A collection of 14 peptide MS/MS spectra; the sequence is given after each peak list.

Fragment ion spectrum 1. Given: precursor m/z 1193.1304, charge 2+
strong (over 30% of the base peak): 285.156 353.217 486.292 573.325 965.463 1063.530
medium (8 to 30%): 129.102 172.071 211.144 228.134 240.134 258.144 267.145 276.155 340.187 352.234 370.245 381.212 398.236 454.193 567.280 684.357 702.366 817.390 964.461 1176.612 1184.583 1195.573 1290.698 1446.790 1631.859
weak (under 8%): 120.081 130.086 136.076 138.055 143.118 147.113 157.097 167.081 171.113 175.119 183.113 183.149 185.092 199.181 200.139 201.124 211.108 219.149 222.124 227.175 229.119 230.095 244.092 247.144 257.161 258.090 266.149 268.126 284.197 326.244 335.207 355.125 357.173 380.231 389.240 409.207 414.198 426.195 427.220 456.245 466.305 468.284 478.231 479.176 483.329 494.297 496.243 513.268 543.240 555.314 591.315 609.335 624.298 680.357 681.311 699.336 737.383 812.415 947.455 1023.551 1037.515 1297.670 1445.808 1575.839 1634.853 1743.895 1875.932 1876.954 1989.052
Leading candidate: LNGILDQGEGVLIVFDESPLEK
Probability correct: 98%
Mods: none
Explained peaks: 147.113 is y1, 276.155 is y2, 389.240 is y3, 486.292 is y4, 573.325 is y5, 702.366 is y6, 817.390 is y7, 964.461 is y8, 1063.530 is y9, 1176.612 is y10, 1631.859 is y15, 228.134 is b2, 285.156 is b3, 398.236 is b4, 129.102 is y1-H2O, 130.086 is y1-NH3, 258.144 is y2-H2O, 468.284 is y4-H2O, 555.314 is y5-H2O, 684.357 is y6-H2O, 211.108 is b2-NH3, 267.145 is b3-H2O, 268.126 is b3-NH3, 380.231 is b4-H2O, 381.212 is b4-NH3, 494.297 is b5-NH3, 737.383 is b7-NH3, 200.139 is a2, 257.161 is a3, 370.245 is a4, 143.118 is GI-CO internal, 157.097 is GV internal, 167.081 is SP-H2O internal, 171.113 is GI internal, 172.071 is NG internal, 183.149 is PL-CO internal, 185.092 is SP internal, 199.181 is IL-CO internal, 201.124 is LD-CO internal, 211.144 is PL internal, 219.149 is VF-CO internal, 227.175 is IL internal, 229.119 is LD internal, 244.092 is DQ internal, 247.144 is VF internal, 284.197 is GIL internal, 326.244 is VLI internal, 340.187 is PLE internal, 414.198 is LDQG internal, 427.220 is ESPL internal, 479.176 is FDES internal, 120.081 is immonium F

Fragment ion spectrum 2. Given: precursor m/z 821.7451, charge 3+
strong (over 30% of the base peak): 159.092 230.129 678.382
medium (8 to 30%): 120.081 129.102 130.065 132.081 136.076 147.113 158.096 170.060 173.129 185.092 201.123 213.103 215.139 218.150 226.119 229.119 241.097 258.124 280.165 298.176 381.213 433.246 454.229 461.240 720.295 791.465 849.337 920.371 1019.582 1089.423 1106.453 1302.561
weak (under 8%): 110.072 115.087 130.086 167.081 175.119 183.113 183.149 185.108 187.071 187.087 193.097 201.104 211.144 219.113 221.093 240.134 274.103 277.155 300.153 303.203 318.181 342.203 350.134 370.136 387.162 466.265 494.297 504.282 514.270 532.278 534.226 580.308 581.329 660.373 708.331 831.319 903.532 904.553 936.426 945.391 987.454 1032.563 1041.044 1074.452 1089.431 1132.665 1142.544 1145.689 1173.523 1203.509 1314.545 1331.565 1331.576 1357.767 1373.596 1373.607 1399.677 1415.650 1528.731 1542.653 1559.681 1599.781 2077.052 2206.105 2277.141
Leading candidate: WAEGEFRDDPQLDLIPSLYAK
Probability correct: 99%
Mods: none | Species: Spodoptera frugiperda
Explained peaks: 147.113 is y1, 218.150 is y2, 381.213 is y3, 494.297 is y4, 581.329 is y5, 678.382 is y6, 791.465 is y7, 904.553 is y8, 1019.582 is y9, 1132.665 is y10, 1357.767 is y12, 2077.052 is y18, 2206.105 is y19, 2277.141 is y20, 258.124 is b2, 387.162 is b3, 720.295 is b6, 1106.453 is b9, 1203.509 is b10, 1331.565 is b11, 1559.681 is b13, 129.102 is y1-H2O, 130.086 is y1-NH3, 201.123 is y2-NH3, 660.373 is y6-H2O, 1089.431 is b9-NH3, 1314.545 is b11-NH3, 1542.653 is b13-NH3, 230.129 is a2, 167.081 is PS-H2O internal, 183.149 is IP-CO internal, 185.092 is PS internal, 187.071 is EG internal, 211.144 is IP internal, 226.119 is PQ internal, 229.119 is LD internal, 277.155 is LY internal, 280.165 is IPS-H2O internal, 298.176 is IPS internal, 342.203 is LDL internal, 454.229 is DPQL internal, 461.240 is PSLY internal, 532.278 is PSLYA internal, 120.081 is immonium F, 136.076 is immonium Y, 159.092 is immonium W

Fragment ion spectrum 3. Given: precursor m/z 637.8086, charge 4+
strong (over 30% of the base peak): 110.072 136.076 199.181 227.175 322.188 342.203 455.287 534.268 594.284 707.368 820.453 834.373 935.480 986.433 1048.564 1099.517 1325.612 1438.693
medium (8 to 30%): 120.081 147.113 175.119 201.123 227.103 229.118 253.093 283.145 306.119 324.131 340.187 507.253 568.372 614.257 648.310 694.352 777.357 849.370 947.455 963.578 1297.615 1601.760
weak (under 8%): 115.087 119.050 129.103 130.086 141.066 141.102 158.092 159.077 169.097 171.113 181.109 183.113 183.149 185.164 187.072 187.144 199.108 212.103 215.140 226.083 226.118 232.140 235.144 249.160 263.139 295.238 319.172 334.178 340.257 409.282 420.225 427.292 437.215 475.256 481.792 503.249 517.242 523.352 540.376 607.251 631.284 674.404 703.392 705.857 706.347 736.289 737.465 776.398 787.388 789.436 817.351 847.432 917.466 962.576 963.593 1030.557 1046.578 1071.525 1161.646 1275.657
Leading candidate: HDAPADELHLPELYLGENPDFR
Probability correct: 99%
Mods: none | Species: Spodoptera frugiperda
Explained peaks: 175.119 is y1, 322.188 is y2, 437.215 is y3, 534.268 is y4, 648.310 is y5, 777.357 is y6, 834.373 is y7, 947.455 is y8, 253.093 is b2, 324.131 is b3, 607.251 is b6, 736.289 is b7, 849.370 is b8, 986.433 is b9, 1099.517 is b10, 1325.612 is b12, 1438.693 is b13, 1601.760 is b14, 158.092 is y1-NH3, 517.242 is y4-NH3, 631.284 is y5-NH3, 817.351 is y7-NH3, 306.119 is b3-H2O, 1071.525 is a10, 1297.615 is a12, 334.178 is YLG internal, 340.187 is LPE internal, 503.249 is PELY internal, 110.072 is immonium H, 120.081 is immonium F, 136.076 is immonium Y

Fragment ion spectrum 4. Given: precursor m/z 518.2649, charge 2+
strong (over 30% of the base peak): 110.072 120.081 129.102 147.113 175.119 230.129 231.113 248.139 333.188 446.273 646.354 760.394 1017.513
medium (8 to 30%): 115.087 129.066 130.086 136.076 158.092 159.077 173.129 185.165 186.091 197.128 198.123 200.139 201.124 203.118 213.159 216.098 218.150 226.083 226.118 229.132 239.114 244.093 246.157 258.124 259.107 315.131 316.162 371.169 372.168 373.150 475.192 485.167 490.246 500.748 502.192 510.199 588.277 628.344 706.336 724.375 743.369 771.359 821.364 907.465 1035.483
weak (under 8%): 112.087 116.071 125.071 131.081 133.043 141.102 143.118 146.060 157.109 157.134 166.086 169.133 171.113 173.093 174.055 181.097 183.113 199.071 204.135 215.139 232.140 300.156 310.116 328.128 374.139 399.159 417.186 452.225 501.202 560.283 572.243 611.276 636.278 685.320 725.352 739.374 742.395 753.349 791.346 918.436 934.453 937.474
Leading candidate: QFNEALSAR
Probability correct: 99%
Mods: none
Explained peaks: 175.119 is y1, 246.157 is y2, 333.188 is y3, 446.273 is y4, 646.354 is y6, 760.394 is y7, 907.465 is y8, 157.109 is y1-H2O, 158.092 is y1-NH3, 229.132 is y2-NH3, 316.162 is y3-NH3, 628.344 is y6-H2O, 743.369 is y7-NH3, 258.124 is b2-H2O, 259.107 is b2-NH3, 372.168 is b3-H2O, 373.150 is b3-NH3, 502.192 is b4-NH3, 572.243 is b5-H2O, 248.139 is a2, 131.081 is SA-CO internal, 159.077 is SA internal, 173.129 is LS-CO internal, 183.113 is LS-H2O internal, 201.124 is LS internal, 216.098 is NE-CO internal, 226.083 is NE-H2O internal, 244.093 is NE internal, 315.131 is NEA internal, 112.087 is immonium R-NH3, 120.081 is immonium F

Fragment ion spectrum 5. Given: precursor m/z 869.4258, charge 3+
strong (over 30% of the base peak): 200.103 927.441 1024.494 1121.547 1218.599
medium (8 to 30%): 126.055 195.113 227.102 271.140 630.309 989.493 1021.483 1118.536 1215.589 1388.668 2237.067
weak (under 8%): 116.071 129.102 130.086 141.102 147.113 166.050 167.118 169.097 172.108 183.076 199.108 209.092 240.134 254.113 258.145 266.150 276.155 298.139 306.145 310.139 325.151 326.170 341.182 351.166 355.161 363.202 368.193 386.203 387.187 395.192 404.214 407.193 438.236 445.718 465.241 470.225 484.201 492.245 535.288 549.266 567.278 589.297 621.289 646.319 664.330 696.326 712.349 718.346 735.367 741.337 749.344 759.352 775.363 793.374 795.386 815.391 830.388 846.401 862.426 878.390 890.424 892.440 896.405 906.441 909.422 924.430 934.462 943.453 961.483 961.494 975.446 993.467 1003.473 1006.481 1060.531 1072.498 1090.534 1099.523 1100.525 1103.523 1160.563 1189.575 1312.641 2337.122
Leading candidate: AQAPPPDKEPEVEPPPPAEPEQEK
Probability correct: 99%
Mods: none
Explained peaks: 147.113 is y1, 276.155 is y2, 404.214 is y3, 630.309 is y5, 759.352 is y6, 830.388 is y7, 927.441 is y8, 1024.494 is y9, 1121.547 is y10, 1218.599 is y11, 200.103 is b2, 271.140 is b3, 368.193 is b4, 465.241 is b5, 934.462 is b9, 1160.563 is b11, 1388.668 is b13, 129.102 is y1-H2O, 130.086 is y1-NH3, 258.145 is y2-H2O, 386.203 is y3-H2O, 387.187 is y3-NH3, 741.337 is y6-H2O, 1006.481 is y9-H2O, 183.076 is b2-NH3, 254.113 is b3-NH3, 351.166 is b4-NH3, 172.108 is a2, 141.102 is AP-CO internal, 167.118 is PP-CO internal, 169.097 is AP internal, 195.113 is PP internal, 199.108 is EP-CO internal, 209.092 is EP-H2O internal, 227.102 is EP internal, 266.150 is APP internal, 298.139 is PAE internal, 310.139 is PPD internal, 326.170 is PEV internal, 341.182 is PDK internal, 355.161 is PEQ internal, 363.202 is APPP internal, 395.192 is PPAE internal, 407.193 is PPPD internal, 438.236 is PPDK internal, 470.225 is PDKE internal, 484.201 is EPEQ internal, 492.245 is PPPAE internal, 535.288 is PPPDK internal, 567.278 is PPDKE internal, 589.297 is PPPPAE internal, 621.289 is PPAEPE internal, 664.330 is PPPDKE internal

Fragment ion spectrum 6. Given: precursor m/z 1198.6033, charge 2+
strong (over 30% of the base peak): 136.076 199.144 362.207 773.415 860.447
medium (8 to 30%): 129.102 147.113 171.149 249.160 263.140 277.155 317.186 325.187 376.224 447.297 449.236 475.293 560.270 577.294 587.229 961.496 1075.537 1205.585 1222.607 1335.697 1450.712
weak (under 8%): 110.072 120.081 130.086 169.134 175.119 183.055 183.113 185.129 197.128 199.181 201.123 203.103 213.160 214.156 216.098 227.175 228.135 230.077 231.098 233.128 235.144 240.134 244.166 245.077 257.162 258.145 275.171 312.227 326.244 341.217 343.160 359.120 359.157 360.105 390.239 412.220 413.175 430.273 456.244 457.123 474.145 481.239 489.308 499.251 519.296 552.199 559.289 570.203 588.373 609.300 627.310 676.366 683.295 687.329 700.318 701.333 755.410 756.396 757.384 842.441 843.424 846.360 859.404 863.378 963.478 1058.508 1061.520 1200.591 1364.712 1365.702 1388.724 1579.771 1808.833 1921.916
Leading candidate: VVYILNDEDIFNTSPVQSSQK
Probability correct: 99%
Mods: none
Explained peaks: 147.113 is y1, 275.171 is y2, 449.236 is y4, 577.294 is y5, 676.366 is y6, 773.415 is y7, 860.447 is y8, 961.496 is y9, 1075.537 is y10, 1222.607 is y11, 1335.697 is y12, 1450.712 is y13, 1579.771 is y14, 1808.833 is y16, 1921.916 is y17, 199.144 is b2, 362.207 is b3, 475.293 is b4, 588.373 is b5, 1061.520 is b9, 129.102 is y1-H2O, 130.086 is y1-NH3, 257.162 is y2-H2O, 258.145 is y2-NH3, 559.289 is y5-H2O, 560.270 is y5-NH3, 755.410 is y7-H2O, 756.396 is y7-NH3, 842.441 is y8-H2O, 843.424 is y8-NH3, 1058.508 is y10-NH3, 1205.585 is y11-NH3, 171.149 is a2, 447.297 is a4, 169.134 is PV-CO internal, 197.128 is PV internal, 199.181 is IL-CO internal, 216.098 is NT internal, 227.175 is IL internal, 228.135 is LN internal, 230.077 is ND internal, 235.144 is VY-CO internal, 245.077 is DE internal, 249.160 is YI-CO internal, 263.140 is VY internal, 277.155 is YI internal, 325.187 is PVQ internal, 341.217 is ILN internal, 343.160 is LND internal, 359.120 is NDE internal, 360.105 is DED internal, 376.224 is VYI internal, 390.239 is YIL internal, 412.220 is SPVQ internal, 456.244 is ILND internal, 474.145 is NDED internal, 489.308 is VYIL internal, 499.251 is PVQSS internal, 627.310 is PVQSSQ internal, 120.081 is immonium F, 136.076 is immonium Y

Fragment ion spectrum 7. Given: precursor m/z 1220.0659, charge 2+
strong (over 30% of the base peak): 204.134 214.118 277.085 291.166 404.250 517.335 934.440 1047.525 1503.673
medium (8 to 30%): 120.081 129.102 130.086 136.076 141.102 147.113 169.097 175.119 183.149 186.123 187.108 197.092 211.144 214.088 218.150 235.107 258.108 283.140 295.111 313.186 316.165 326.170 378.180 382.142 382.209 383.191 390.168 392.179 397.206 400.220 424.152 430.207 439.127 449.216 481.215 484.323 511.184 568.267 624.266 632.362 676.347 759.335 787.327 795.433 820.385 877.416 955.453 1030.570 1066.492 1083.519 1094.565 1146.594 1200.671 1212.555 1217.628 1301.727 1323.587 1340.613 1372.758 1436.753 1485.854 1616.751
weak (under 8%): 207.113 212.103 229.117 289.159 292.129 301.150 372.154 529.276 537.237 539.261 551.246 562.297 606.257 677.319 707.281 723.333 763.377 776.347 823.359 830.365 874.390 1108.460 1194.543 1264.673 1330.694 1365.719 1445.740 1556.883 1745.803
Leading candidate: VNVSFM[+15.9949]ELYQEQC[+57.0215]YDLLSGK
Probability correct: 99%
Mods: oxidation on M6 and carbamidomethylation on C13
Explained peaks: 147.113 is y1, 204.134 is y2, 291.166 is y3, 404.250 is y4, 517.335 is y5, 632.362 is y6, 955.453 is y8, 1083.519 is y9, 1212.555 is y10, 1340.613 is y11, 1503.673 is y12, 1616.751 is y13, 1745.803 is y14, 214.118 is b2, 313.186 is b3, 400.220 is b4, 823.359 is b7, 129.102 is y1-H2O, 130.086 is y1-NH3, 187.108 is y2-NH3, 1066.492 is y9-NH3, 1194.543 is y10-H2O, 1323.587 is y11-NH3, 197.092 is b2-NH3, 382.209 is b4-H2O, 383.191 is b4-NH3, 529.276 is b5-H2O, 186.123 is a2, 207.113 is SF-CO internal, 229.117 is DL internal, 235.107 is SF internal, 258.108 is QE internal, 277.085 is M[+15.9949]E internal, 283.140 is NVS-H2O internal, 292.129 is YQ internal, 295.111 is FM[+15.9949] internal, 301.150 is NVS internal, 382.142 is SFM[+15.9949] internal, 390.168 is M[+15.9949]EL internal, 392.179 is YDL internal, 424.152 is FM[+15.9949]E internal, 439.127 is C[+57.0215]YD internal, 481.215 is VSFM[+15.9949] internal, 511.184 is SFM[+15.9949]E internal, 537.237 is FM[+15.9949]EL internal, 120.081 is immonium F, 136.076 is immonium Y

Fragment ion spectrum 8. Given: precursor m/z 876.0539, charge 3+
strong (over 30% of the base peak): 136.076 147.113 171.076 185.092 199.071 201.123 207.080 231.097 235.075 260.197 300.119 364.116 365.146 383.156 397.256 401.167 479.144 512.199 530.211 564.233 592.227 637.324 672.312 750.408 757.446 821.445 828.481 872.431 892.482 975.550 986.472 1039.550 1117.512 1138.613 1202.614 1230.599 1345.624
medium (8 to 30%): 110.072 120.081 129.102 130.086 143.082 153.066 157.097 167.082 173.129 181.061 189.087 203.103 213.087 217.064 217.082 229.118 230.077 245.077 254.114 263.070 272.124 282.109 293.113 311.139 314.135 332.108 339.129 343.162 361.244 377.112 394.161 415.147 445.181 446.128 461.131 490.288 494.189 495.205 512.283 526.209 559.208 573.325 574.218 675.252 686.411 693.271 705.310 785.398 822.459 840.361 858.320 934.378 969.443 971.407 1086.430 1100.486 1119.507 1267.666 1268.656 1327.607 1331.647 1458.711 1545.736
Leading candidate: M[+15.9949]SEDILNDM[+15.9949]SIDIMNSLC[+57.0215]DHIK
Probability correct: 99%
Mods: oxidation on M1, oxidation on M9 and carbamidomethylation on C18
Explained peaks: 147.113 is y1, 260.197 is y2, 397.256 is y3, 512.283 is y4, 672.312 is y5, 785.398 is y6, 872.431 is y7, 986.472 is y8, 1117.512 is y9, 1230.599 is y10, 1345.624 is y11, 1458.711 is y12, 1545.736 is y13, 235.075 is b2, 364.116 is b3, 479.144 is b4, 592.227 is b5, 705.310 is b6, 934.378 is b8, 129.102 is y1-H2O, 130.086 is y1-NH3, 969.443 is y8-NH3, 1100.486 is y9-NH3, 1327.607 is y11-H2O, 171.076 is b2-CH4SO, 217.064 is b2-H2O, 300.119 is b3-CH4SO, 415.147 is b4-CH4SO, 461.131 is b4-H2O, 574.218 is b5-H2O, 207.080 is a2, 564.233 is a5, 332.108 is SED internal, 343.162 is LND internal, 377.112 is NDM[+15.9949] internal, 526.209 is LC[+57.0215]DH internal, 110.072 is immonium H

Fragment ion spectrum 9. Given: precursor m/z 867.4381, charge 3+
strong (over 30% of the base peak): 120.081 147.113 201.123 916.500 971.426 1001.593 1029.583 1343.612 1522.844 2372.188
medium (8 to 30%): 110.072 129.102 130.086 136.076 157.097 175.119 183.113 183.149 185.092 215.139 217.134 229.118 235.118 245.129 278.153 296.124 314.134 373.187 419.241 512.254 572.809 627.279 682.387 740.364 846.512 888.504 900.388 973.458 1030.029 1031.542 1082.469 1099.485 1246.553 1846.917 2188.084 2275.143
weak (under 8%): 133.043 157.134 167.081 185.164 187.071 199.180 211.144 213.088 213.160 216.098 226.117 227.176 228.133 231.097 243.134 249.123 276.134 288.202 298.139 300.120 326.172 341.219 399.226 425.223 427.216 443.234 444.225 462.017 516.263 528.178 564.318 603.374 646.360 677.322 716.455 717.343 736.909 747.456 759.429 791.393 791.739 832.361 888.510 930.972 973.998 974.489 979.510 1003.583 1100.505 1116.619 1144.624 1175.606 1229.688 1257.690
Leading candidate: LDPSEIVRPHIPFQAC[+57.0215]LDSFMK
Probability correct: 99%
Mods: carbamidomethylation on C16
Explained peaks: 147.113 is y1, 278.153 is y2, 425.223 is y3, 512.254 is y4, 627.279 is y5, 740.364 is y6, 900.388 is y7, 971.426 is y8, 1099.485 is y9, 1246.553 is y10, 1343.612 is y11, 1846.917 is y15, 1030.029 is y17^2, 2188.084 is y18, 2275.143 is y19, 2372.188 is y20, 229.118 is b2, 326.172 is b3, 1144.624 is b10, 572.809 is b10^2, 1257.690 is b11, 930.972 is b16^2, 129.102 is y1-H2O, 130.086 is y1-NH3, 1082.469 is y9-NH3, 201.123 is a2, 1116.619 is a10, 157.097 is PS-CO internal, 167.081 is PS-H2O internal, 183.149 is IP-CO internal, 185.092 is PS internal, 185.164 is IV-CO internal, 211.144 is IP internal, 213.088 is DP internal, 213.160 is IV internal, 215.139 is EI-CO internal, 217.134 is PF-CO internal, 235.118 is PH internal, 243.134 is EI internal, 245.129 is PF internal, 276.134 is FQ internal, 296.124 is PSE-H2O internal, 300.120 is DPS internal, 314.134 is PSE internal, 373.187 is PFQ internal, 427.216 is PSEI internal, 444.225 is PFQA internal, 682.387 is PSEIVR internal, 717.343 is PFQAC[+57.0215]L internal, 110.072 is immonium H, 120.081 is immonium F, 133.043 is immonium C(cam)

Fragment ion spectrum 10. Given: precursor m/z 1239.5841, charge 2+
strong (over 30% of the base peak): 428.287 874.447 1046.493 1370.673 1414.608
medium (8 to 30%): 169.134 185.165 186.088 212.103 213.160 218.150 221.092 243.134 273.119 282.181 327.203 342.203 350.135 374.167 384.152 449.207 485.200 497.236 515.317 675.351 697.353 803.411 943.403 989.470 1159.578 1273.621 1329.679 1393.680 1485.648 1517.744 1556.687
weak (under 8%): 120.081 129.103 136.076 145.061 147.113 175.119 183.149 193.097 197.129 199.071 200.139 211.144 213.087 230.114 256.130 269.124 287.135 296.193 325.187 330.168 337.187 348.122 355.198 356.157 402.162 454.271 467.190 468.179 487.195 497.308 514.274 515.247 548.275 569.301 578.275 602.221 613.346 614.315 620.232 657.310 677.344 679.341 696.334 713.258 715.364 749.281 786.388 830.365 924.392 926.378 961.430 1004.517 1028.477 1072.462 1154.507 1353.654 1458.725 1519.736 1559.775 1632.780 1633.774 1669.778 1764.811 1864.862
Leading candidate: VLESGQTMDFPNIGDAQC[+57.0215]SPLAK
Probability correct: 99%
Mods: carbamidomethylation on C18 | Species: Spodoptera frugiperda
Explained peaks: 147.113 is y1, 218.150 is y2, 428.287 is y4, 515.317 is y5, 675.351 is y6, 803.411 is y7, 874.447 is y8, 989.470 is y9, 1046.493 is y10, 1159.578 is y11, 1273.621 is y12, 1370.673 is y13, 1517.744 is y14, 1632.780 is y15, 1864.862 is y17, 213.160 is b2, 342.203 is b3, 614.315 is b6, 715.364 is b7, 961.430 is b9, 129.103 is y1-H2O, 200.139 is y2-H2O, 497.308 is y5-H2O, 786.388 is y7-NH3, 1028.477 is y10-H2O, 1353.654 is y13-NH3, 697.353 is b7-H2O, 185.165 is a2, 145.061 is SG internal, 183.149 is PL-CO internal, 186.088 is GQ internal, 211.144 is PL internal, 212.103 is PN internal, 230.114 is QT internal, 243.134 is LE internal, 269.124 is GQT-H2O internal, 273.119 is SGQ internal, 282.181 is PLA internal, 287.135 is GQT internal, 325.187 is PNI internal, 330.168 is LES internal, 348.122 is TMD internal, 374.167 is SGQT internal, 402.162 is ESGQ internal, 497.236 is PNIGD internal, 120.081 is immonium F, 1633.774 is y15 M+1

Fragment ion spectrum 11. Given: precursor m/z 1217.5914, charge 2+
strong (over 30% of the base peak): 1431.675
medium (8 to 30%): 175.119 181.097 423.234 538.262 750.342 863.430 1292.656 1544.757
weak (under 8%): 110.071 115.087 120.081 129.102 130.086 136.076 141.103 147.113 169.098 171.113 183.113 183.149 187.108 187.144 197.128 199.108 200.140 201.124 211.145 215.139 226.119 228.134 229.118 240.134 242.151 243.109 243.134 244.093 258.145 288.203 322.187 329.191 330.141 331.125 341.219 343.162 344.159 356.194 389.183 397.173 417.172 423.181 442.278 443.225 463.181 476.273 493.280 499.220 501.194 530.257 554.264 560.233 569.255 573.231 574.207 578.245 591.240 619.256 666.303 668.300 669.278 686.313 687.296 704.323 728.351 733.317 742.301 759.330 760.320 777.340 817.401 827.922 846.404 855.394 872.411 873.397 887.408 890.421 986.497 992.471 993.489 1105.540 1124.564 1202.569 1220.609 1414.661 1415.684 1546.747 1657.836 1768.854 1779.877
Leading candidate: SVSSSSNQLIPDNLELPDDTFR
Probability correct: 99%
Mods: none
Explained peaks: 175.119 is y1, 322.187 is y2, 423.234 is y3, 538.262 is y4, 750.342 is y6, 863.430 is y7, 992.471 is y8, 1431.675 is y12, 1544.757 is y13, 1657.836 is y14, 187.108 is b2, 777.340 is b8, 890.421 is b9, 733.317 is y6-NH3, 846.404 is y7-NH3, 1202.569 is y10-NH3, 169.098 is b2-H2O, 343.162 is b4-H2O, 759.330 is b8-H2O, 872.411 is b9-H2O, 873.397 is b9-NH3, 183.149 is IP-CO internal, 200.140 is NL-CO internal, 211.145 is IP internal, 215.139 is LE-CO internal, 228.134 is NL internal, 242.151 is QL internal, 243.109 is NQ internal, 243.134 is LE internal, 330.141 is SNQ internal, 356.194 is NQL internal, 417.172 is SSNQ internal, 443.225 is SNQL internal, 569.255 is PDNLE internal, 120.081 is immonium F

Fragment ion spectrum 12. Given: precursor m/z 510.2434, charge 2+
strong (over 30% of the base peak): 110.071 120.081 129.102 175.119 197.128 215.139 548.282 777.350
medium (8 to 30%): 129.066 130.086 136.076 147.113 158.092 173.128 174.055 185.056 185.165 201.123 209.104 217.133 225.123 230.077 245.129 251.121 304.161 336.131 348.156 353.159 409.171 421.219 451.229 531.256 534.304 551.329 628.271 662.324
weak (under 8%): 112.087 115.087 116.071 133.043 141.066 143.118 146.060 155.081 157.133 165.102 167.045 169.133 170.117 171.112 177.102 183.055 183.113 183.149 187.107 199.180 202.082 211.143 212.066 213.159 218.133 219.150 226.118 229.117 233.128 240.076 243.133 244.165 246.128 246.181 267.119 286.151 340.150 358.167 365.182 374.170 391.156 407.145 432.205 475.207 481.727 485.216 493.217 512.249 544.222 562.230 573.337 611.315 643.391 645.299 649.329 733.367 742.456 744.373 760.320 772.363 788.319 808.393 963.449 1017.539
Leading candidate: EIDNPFER
Probability correct: 99%
Mods: none
Explained peaks: 175.119 is y1, 304.161 is y2, 451.229 is y3, 548.282 is y4, 662.324 is y5, 777.350 is y6, 243.133 is b2, 158.092 is y1-NH3, 286.151 is y2-H2O, 531.256 is y4-NH3, 645.299 is y5-NH3, 760.320 is y6-NH3, 225.123 is b2-H2O, 340.150 is b3-H2O, 215.139 is a2, 374.170 is PFE internal, 112.087 is immonium R-NH3, 120.081 is immonium F

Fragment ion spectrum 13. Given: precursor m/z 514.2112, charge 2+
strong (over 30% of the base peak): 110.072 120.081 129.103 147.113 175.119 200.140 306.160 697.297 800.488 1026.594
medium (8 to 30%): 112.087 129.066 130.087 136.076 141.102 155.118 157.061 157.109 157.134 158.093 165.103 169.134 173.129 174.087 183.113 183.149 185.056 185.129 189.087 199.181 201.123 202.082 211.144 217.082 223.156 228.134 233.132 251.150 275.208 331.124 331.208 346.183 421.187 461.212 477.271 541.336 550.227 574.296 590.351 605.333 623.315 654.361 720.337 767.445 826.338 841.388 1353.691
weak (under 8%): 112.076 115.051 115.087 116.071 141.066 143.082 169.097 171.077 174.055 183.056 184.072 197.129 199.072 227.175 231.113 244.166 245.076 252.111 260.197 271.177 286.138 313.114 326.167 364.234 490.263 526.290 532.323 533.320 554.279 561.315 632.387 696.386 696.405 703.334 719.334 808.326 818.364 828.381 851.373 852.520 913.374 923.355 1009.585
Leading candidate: NSEFEDMR
Probability correct: 99%
Mods: none
Explained peaks: 175.119 is y1, 306.160 is y2, 421.187 is y3, 550.227 is y4, 697.297 is y5, 826.338 is y6, 913.374 is y7, 202.082 is b2, 331.124 is b3, 157.109 is y1-H2O, 158.093 is y1-NH3, 808.326 is y6-H2O, 184.072 is b2-H2O, 185.056 is b2-NH3, 313.114 is b3-H2O, 174.087 is a2, 112.087 is immonium R-NH3, 120.081 is immonium F

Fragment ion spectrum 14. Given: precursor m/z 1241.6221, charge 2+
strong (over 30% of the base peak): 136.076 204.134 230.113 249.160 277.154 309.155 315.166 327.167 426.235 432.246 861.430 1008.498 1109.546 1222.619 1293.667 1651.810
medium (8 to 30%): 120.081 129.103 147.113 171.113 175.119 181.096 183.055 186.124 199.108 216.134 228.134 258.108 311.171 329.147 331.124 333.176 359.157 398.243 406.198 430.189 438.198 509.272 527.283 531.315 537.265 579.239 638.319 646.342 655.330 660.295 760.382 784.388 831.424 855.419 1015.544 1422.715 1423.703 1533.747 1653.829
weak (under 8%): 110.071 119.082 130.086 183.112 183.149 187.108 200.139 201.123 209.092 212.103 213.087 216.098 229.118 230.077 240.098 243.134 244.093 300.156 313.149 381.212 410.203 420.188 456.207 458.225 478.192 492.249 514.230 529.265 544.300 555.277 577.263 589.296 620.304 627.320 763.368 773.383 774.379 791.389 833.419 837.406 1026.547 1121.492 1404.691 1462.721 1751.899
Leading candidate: YIEPTQVTQEALTFTNDVVEGK
Probability correct: 99%
Mods: none
Explained peaks: 147.113 is y1, 204.134 is y2, 333.176 is y3, 432.246 is y4, 531.315 is y5, 646.342 is y6, 760.382 is y7, 861.430 is y8, 1008.498 is y9, 1109.546 is y10, 1293.667 is y12, 1422.715 is y13, 1651.810 is y15, 277.154 is b2, 406.198 is b3, 831.424 is b7, 129.103 is y1-H2O, 130.086 is y1-NH3, 186.124 is y2-H2O, 187.108 is y2-NH3, 315.166 is y3-H2O, 1404.691 is y13-H2O, 1533.747 is y14-NH3, 249.160 is a2, 171.113 is PT-CO internal, 181.096 is PT-H2O internal, 183.112 is VT-H2O internal, 199.108 is PT internal, 200.139 is QV-CO internal, 201.123 is VT internal, 212.103 is TQ-H2O internal, 216.098 is TN internal, 228.134 is QV internal, 229.118 is VE internal, 230.077 is ND internal, 230.113 is TQ internal, 240.098 is QE-H2O internal, 243.134 is IE internal, 258.108 is QE internal, 309.155 is PTQ-H2O internal, 327.167 is PTQ internal, 329.147 is QEA internal, 331.124 is TND internal, 359.157 is TQE internal, 426.235 is PTQV internal, 456.207 is EPTQ internal, 458.225 is VTQE internal, 478.192 is FTND internal, 527.283 is PTQVT internal, 120.081 is immonium F, 136.076 is immonium Y

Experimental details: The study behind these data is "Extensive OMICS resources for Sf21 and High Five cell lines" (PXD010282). Species listed for the study: Spodoptera frugiperda and Trichoplusia ni. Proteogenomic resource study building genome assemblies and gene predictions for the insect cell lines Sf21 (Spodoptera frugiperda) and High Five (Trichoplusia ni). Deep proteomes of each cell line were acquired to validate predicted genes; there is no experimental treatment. Protease used: trypsin. The software merged each recognised isotope cluster into one peak at charge 1.